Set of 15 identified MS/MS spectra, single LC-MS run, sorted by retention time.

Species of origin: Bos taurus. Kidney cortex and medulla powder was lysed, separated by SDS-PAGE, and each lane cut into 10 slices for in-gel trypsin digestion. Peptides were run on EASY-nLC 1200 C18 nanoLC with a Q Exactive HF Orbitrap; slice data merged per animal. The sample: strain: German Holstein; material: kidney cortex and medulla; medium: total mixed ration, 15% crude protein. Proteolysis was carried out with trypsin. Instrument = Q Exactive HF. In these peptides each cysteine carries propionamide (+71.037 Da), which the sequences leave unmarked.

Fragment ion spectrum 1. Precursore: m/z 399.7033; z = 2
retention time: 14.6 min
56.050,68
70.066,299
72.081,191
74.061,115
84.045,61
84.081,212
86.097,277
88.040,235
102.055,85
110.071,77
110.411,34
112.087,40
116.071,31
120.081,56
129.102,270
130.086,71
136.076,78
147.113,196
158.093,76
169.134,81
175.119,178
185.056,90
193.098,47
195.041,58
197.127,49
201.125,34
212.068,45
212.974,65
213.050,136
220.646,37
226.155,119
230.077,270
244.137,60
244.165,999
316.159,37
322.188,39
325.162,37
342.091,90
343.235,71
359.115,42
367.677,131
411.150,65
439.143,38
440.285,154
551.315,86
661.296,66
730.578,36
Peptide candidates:
  DNEPVPK (firm, 99%)
Assignments: 70.066 = P immonium, 72.081 = V immonium, 84.045 = E-H2O immonium, 84.081 = K-NH3 immonium, 88.040 = a1, 102.055 = E immonium, 129.102 = y1-H2O, 130.086 = y1-NH3, 147.113 = y1, 169.134 = PV-CO internal, 197.127 = PV internal, 212.068 = b2-H2O, 213.050 = b2-NH3, 220.646 = y4++, 226.155 = y2-H2O, 230.077 = b2, 244.165 = y2, 342.091 = b3-NH3, 343.235 = y3, 359.115 = b3, 439.143 = b4-NH3, 440.285 = y4, 551.315 = y5-H2O

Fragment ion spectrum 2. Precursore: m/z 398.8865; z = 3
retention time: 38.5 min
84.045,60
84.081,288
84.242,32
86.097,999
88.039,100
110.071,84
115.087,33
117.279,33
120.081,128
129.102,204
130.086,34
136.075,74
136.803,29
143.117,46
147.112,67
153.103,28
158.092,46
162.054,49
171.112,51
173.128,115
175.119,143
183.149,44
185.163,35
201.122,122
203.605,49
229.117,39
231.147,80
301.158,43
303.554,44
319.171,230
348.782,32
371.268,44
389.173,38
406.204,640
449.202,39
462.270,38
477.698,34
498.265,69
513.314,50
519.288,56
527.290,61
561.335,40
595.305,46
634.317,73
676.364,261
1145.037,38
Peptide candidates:
  KVFSVDISGSR (firm, 99%)
Assignments: 84.081 = K-NH3 immonium, 86.097 = L/I immonium, 88.039 = D immonium, 120.081 = F immonium, 158.092 = y1-NH3, 173.128 = IS-CO internal, 175.119 = y1, 201.122 = IS internal, 203.605 = y4++, 229.117 = DI internal, 301.158 = y3-H2O, 319.171 = y3, 389.173 = y4-NH3, 406.204 = y4, 449.202 = FSVD internal, 462.270 = b4, 519.288 = y5, 561.335 = b5, 634.317 = y6, 676.364 = b6

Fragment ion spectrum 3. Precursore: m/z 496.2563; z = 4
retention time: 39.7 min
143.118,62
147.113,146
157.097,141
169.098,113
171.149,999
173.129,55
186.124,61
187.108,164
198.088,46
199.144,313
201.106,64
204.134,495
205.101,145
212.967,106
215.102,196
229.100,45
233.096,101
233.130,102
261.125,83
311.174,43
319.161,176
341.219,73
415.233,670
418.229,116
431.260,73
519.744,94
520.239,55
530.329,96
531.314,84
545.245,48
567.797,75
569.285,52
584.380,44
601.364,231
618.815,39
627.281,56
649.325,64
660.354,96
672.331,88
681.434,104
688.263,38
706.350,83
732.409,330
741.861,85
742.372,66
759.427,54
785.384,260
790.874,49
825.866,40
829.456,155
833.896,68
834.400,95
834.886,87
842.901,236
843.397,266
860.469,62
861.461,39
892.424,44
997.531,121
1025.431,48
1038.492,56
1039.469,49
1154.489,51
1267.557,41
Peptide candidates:
  VVVDSANYHHTVEIVDGK (firm, 99%)
Assignments: 147.113 = y1, 171.149 = a2, 186.124 = y2-H2O, 187.108 = y2-NH3, 199.144 = b2, 201.106 = y4-NH3++, 204.134 = y2, 215.102 = VD internal, 319.161 = y3, 418.229 = y4, 531.314 = y5, 567.797 = y10++, 649.325 = y11++, 660.354 = y6, 706.350 = y12++, 741.861 = y13++, 759.427 = y7, 785.384 = y14++, 833.896 = y15-H2O++, 834.400 = y15-H2O++ isotope, 842.901 = y15++, 843.397 = y15++ isotope, 860.469 = y8, 892.424 = y16++, 997.531 = y9
Likely co-fragmented peptide: YPMAVGLNK (2+, m/z 496.77): 261.125 = b2, 431.260 = y4, 530.329 = y5, 601.364 = y6, 732.409 = y7, 829.456 = y8

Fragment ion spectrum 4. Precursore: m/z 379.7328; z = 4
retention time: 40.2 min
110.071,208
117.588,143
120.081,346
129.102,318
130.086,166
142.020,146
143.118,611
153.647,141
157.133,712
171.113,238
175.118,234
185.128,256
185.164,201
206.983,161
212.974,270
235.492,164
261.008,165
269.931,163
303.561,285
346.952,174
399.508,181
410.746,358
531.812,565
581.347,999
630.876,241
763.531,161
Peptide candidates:
  ALAVVLEHRPAALR (good, 90%)
Assignments: 110.071 = H immonium, 143.118 = AV-CO internal, 157.133 = a2, 171.113 = AV internal, 175.118 = y1, 185.128 = b2, 410.746 = y7++, 531.812 = y9++, 581.347 = y10++, 630.876 = y11++

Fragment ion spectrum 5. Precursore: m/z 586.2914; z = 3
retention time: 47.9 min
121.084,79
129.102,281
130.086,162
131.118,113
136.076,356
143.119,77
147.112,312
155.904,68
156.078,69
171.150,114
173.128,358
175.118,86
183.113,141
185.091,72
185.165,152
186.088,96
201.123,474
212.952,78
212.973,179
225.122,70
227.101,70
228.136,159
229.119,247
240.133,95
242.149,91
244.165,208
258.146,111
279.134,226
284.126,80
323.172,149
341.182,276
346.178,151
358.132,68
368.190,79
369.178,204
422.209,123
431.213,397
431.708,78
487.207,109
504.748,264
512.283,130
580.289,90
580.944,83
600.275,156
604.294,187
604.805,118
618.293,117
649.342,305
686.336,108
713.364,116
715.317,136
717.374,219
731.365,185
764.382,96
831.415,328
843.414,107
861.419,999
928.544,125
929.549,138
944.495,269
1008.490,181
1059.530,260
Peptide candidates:
  QGSLYSLFPDHHVEK (firm, 99%)
Assignments: 129.102 = y1-H2O, 130.086 = y1-NH3, 136.076 = Y immonium, 147.112 = y1, 173.128 = SL-CO internal, 183.113 = SL-H2O internal, 186.088 = b2, 201.123 = SL internal, 258.146 = y2-H2O, 368.190 = b4-H2O, 369.178 = b4-NH3, 422.209 = y7-H2O++, 431.213 = y7++, 487.207 = PDHH internal, 504.748 = y8++, 512.283 = y4, 580.289 = prec-H2O+++, 604.805 = y10++, 618.293 = b6-H2O, 649.342 = y5, 686.336 = y11++, 715.317 = PDHHVE internal, 731.365 = b7-H2O, 843.414 = y7-H2O, 861.419 = y7, 1008.490 = y8
Likely co-fragmented peptide: IDLNLEQAEK (2+, m/z 586.81): 229.119 = b2, 604.294 = y5, 717.374 = y6, 831.415 = y7, 1059.530 = y9

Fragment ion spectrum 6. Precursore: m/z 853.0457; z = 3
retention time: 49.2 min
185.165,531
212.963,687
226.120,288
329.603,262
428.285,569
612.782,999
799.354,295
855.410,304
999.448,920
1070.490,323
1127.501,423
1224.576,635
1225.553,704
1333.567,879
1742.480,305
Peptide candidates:
  KQYDTYGSAGFDPGAGSSGQSYWK (good, 90%)
Assignments: 226.120 = PGA internal, 612.782 = y12++, 799.354 = b6, 855.410 = y7, 999.448 = y9, 1070.490 = y10, 1127.501 = y11, 1224.576 = y12, 1333.567 = b12

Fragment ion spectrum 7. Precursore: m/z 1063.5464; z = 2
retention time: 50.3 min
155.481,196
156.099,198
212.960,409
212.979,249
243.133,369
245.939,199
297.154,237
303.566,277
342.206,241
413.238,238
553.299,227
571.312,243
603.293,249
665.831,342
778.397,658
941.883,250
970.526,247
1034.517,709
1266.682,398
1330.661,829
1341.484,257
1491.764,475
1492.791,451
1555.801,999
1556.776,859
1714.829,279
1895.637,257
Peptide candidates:
  LEVAASPGAPAQPVAM[Oxidation]SLSADK (good, 90%)
Assignments: 243.133 = b2, 297.154 = PAQ internal, 342.206 = b3, 413.238 = b4, 553.299 = b6-H2O, 571.312 = b6, 603.293 = y6-NH3, 665.831 = y13++, 778.397 = y16++, 1034.517 = y10, 1330.661 = y13, 1555.801 = y16

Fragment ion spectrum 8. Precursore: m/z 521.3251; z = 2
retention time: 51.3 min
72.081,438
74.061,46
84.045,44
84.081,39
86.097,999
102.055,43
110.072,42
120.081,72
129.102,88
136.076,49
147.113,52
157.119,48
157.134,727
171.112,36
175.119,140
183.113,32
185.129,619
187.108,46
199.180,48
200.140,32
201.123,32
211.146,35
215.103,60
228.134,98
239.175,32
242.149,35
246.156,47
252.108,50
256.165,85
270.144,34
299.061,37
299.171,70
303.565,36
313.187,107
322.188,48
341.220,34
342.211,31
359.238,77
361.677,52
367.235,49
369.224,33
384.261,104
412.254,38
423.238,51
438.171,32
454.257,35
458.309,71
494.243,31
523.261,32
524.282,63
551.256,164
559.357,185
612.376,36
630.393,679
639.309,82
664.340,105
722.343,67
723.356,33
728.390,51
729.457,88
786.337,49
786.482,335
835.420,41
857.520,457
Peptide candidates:
  ALAGVATVLAR (firm, 99%)
Assignments: 72.081 = V immonium, 74.061 = T immonium, 86.097 = L/I immonium, 157.134 = a2, 171.112 = VA internal, 175.119 = y1, 183.113 = TV-H2O internal, 185.129 = b2, 201.123 = TV internal, 228.134 = AGV internal, 242.149 = LAG internal, 246.156 = y2, 256.165 = b3, 299.171 = AGVA internal, 313.187 = b4, 341.220 = LAGV internal, 342.211 = y3-NH3, 359.238 = y3, 384.261 = a5, 412.254 = b5, 458.309 = y4, 559.357 = y5, 612.376 = y6-H2O, 630.393 = y6, 729.457 = y7, 786.482 = y8, 857.520 = y9
Likely co-fragmented peptide: NHEGLLLM[Oxidation]DTTFR (3+, m/z 521.59): 252.108 = b2, 322.188 = y2, 423.238 = y3, 438.171 = b4, 524.282 = y4, 551.256 = b5, 639.309 = y5, 664.340 = b6

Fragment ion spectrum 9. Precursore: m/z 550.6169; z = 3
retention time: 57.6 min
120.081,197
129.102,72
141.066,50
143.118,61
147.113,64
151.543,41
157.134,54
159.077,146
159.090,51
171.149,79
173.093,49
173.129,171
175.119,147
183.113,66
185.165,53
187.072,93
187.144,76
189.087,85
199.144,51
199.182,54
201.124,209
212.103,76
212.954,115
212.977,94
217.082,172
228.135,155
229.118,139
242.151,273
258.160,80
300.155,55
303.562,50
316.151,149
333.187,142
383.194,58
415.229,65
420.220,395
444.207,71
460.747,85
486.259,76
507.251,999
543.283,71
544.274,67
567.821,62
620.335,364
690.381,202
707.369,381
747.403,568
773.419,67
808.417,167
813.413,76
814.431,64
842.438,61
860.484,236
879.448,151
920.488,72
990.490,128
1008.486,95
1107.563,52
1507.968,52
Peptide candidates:
  GGLSEVVEATSLSSGTR (firm, 99%)
Assignments: 141.066 = GT-H2O internal, 159.077 = GT internal, 171.149 = VV-CO internal, 173.093 = AT internal, 173.129 = LS-CO internal, 175.119 = y1, 183.113 = LS-H2O internal, 189.087 = TS internal, 199.144 = VV internal, 201.124 = LS internal, 217.082 = SE internal, 228.135 = b3, 229.118 = EV internal, 258.160 = y2-H2O, 300.155 = VEA internal, 316.151 = SEV internal, 333.187 = y3, 420.220 = y4, 444.207 = b5, 507.251 = y5, 543.283 = b6, 620.335 = y6, 707.369 = y7, 808.417 = y8, 879.448 = y9, 990.490 = y10-H2O, 1008.486 = y10, 1107.563 = y11
Likely co-fragmented peptide: AGIIGPEVFAK (2+, m/z 551.32): 147.113 = y1, 242.151 = b3, 690.381 = y6, 747.403 = y7, 860.484 = y8

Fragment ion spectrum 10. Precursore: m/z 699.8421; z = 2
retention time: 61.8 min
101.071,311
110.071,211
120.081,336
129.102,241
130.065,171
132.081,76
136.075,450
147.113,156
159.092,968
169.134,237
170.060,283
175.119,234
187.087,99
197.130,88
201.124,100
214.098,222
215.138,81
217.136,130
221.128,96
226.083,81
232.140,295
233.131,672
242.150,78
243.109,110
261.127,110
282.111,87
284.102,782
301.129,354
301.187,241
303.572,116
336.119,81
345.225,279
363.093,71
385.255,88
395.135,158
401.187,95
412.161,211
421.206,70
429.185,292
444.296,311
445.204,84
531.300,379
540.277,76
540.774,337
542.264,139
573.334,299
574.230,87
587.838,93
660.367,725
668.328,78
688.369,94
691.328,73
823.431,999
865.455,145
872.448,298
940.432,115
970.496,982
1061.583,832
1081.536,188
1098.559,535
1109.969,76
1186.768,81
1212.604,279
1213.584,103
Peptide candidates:
  WNQFYSEVLGR (firm, 99%)
Assignments: 101.071 = Q immonium, 120.081 = F immonium, 136.075 = Y immonium, 159.092 = W immonium, 175.119 = y1, 232.140 = y2, 243.109 = NQ internal, 284.102 = b2-NH3, 301.129 = b2, 345.225 = y3, 412.161 = b3-NH3, 429.185 = b3, 444.296 = y4, 540.774 = y9-H2O++, 573.334 = y5, 660.367 = y6, 691.328 = prec-NH3++, 823.431 = y7, 970.496 = y8, 1081.536 = y9-NH3, 1098.559 = y9, 1212.604 = y10

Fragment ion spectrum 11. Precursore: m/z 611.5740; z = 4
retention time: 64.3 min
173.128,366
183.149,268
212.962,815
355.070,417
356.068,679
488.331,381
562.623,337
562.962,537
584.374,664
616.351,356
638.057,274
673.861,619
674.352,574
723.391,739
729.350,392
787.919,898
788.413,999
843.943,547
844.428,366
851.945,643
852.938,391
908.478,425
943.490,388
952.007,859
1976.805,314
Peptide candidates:
  WSGPLSLQEVDERPQHPLQVK (good, 90%)
Assignments: 584.374 = y5, 616.351 = y10++, 673.861 = y11++, 723.391 = y12++, 787.919 = y13++, 851.945 = y14++, 908.478 = y15++, 943.490 = y16-NH3++, 952.007 = y16++

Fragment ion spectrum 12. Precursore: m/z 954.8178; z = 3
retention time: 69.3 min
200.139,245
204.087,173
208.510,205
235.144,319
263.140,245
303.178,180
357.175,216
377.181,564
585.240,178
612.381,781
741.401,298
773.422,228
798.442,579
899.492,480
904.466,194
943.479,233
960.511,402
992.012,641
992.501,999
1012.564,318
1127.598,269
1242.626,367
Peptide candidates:
  VYNIEFNPPKTM[Oxidation]GIDDLTGEPLVQR (good, 90%)
Assignments: 235.144 = a2, 263.140 = b2, 303.178 = y2, 357.175 = NIE internal, 377.181 = b3, 612.381 = y5, 798.442 = y7, 899.492 = y8, 943.479 = y17++, 992.012 = y18++, 1012.564 = y9, 1127.598 = y10, 1242.626 = y11

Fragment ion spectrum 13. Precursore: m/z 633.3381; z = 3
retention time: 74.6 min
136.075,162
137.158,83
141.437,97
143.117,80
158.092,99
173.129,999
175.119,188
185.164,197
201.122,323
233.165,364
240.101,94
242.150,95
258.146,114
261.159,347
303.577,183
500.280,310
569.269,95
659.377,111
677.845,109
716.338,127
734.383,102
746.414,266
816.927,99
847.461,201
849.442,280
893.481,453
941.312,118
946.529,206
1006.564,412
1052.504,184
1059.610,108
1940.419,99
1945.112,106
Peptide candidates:
  SLGLTDDHIVFTVPIDR (good, 90%)
Assignments: 158.092 = y1-NH3, 173.129 = a2, 175.119 = y1, 201.122 = b2, 258.146 = b3, 500.280 = y4, 847.461 = y7, 849.442 = y15++, 946.529 = y8, 1059.610 = y9
Likely co-fragmented peptide: FLLFSSNLAVR (2+, m/z 633.86): 261.159 = b2, 659.377 = y6, 746.414 = y7, 893.481 = y8, 1006.564 = y9

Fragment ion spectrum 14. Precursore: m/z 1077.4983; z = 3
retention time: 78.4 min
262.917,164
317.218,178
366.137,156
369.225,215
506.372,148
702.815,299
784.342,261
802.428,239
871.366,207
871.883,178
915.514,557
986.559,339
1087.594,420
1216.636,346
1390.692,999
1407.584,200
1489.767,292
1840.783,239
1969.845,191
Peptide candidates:
  SSPSFSSLHYQDAGNYVCETALQEVEGLK (good, 90%)
Assignments: 317.218 = y3, 802.428 = y7, 871.366 = b16++, 915.514 = y8, 986.559 = y9, 1087.594 = y10, 1216.636 = y11, 1390.692 = y12, 1489.767 = y13, 1840.783 = b17

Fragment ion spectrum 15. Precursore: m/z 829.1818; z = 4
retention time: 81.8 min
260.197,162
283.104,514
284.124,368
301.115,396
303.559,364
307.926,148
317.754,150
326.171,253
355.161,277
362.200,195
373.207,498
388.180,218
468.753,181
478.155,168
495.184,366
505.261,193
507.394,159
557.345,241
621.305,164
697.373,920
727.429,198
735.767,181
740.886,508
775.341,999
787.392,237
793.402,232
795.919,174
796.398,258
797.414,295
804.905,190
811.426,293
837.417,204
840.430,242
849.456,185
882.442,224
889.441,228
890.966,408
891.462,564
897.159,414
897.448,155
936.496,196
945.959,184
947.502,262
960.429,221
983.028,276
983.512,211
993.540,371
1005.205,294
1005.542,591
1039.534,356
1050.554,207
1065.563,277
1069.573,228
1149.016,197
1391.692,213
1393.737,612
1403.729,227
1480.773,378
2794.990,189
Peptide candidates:
  EGNPDLFLNHVLALTAQSPDIEHLNEVSLK (good, 90%)
Assignments: 260.197 = y2, 283.104 = b3-H2O, 301.115 = b3, 326.171 = PDL internal, 495.184 = b5-H2O, 697.373 = y12++, 740.886 = y13++, 795.919 = y14-H2O++, 796.398 = y14-NH3++, 804.905 = y14++, 840.430 = y15++, 882.442 = y16-NH3++, 890.966 = y16++, 891.462 = y16++ isotope, 947.502 = y17++, 983.028 = y18++, 1005.205 = y27+++, 1005.542 = y27+++ isotope, 1050.554 = y9-H2O, 1393.737 = y12, 1480.773 = y13